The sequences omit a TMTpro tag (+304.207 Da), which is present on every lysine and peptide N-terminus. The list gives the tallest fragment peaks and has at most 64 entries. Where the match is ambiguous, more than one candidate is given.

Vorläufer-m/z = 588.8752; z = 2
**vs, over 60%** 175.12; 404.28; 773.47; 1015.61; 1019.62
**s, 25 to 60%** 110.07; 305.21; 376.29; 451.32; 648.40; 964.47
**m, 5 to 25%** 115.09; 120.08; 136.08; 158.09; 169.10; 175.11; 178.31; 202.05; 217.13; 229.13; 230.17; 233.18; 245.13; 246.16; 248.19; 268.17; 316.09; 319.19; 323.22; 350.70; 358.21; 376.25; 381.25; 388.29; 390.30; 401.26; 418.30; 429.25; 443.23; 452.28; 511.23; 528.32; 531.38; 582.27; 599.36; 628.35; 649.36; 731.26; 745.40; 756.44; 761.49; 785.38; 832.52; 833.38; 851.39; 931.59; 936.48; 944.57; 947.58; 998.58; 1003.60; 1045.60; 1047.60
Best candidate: VPFLAVAR
Estimated probability: 98%
Modified residues: only the fixed ones; Chemical formula: C50[13C]7H94N12[15N]2O12; Calculated mass: 1175.7351 Da; Precursor error: +0.6 ppm; Explained intensity: 44%; Backbone bonds with an ion: 6 of 7; Source protein: DNA ligase 1 (Lig1, P37913); Position in protein: 285-292; Taxon: Mus musculus; Precursor neutral mass: 1175.736 Da; Stretches of unproven order: P2-F3
What each peak is:
120.08	imm(F)
158.09	y1-NH3
175.12	y1
229.13	y2-NH3
246.16	y2
305.21	whole tag
358.21	int. PFL
376.29	a1
404.28	b1
429.25	int. PFLA
528.32	int. PFLAV
599.36	int. PFLAVA
648.40	b3
756.44	y7-NH3
761.49	b4
773.47	y7
832.52	b5
931.59	b6

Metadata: In terms of species, the sample is from Mus musculus. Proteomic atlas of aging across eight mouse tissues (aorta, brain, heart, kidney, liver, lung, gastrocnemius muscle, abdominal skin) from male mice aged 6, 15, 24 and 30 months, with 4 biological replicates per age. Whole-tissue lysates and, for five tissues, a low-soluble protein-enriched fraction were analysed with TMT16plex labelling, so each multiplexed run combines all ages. The sample: strain: C57BL/6J; genotype: wild type; mixed in run: ages 6, 15, 24 and 30 months. The peptides come from proteins digested with trypsin. Spectrometer: Orbitrap Fusion Lumos.